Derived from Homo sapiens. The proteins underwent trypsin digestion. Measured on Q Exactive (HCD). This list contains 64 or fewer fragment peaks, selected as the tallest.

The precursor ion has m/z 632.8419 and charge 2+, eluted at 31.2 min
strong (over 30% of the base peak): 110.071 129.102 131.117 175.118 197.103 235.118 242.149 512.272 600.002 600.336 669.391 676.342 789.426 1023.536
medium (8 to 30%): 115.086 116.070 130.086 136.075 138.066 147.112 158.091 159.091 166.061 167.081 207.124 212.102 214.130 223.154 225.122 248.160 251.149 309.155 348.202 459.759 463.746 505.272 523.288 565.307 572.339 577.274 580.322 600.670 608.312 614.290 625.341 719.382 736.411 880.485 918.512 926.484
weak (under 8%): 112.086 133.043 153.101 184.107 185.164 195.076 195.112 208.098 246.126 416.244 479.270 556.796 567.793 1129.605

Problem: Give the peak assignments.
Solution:
- 110.07: imm H
- 112.09: imm R-NH3
- 133.04: imm C(cam)
- 158.09: y1-NH3
- 175.12: y1
- 225.12: b2-NH3
- 242.15: b2
- 348.20: int PHI
- 463.75: y7²⁺
- 512.27: y8²⁺
- 567.79: y9-NH3²⁺
- 577.27: y4
- 676.34: y5
- 789.43: y6
- 926.48: y7
- 1023.54: y8

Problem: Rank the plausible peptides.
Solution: LQPHIVC[Carbamidomethyl]IER - 99%

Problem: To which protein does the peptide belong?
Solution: Protein polybromo-1 (PBRM1, Q86U86), residues 973 to 982.

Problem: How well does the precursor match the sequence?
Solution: Since the calculated m/z is 632.8452, the error works out to -5.2 ppm.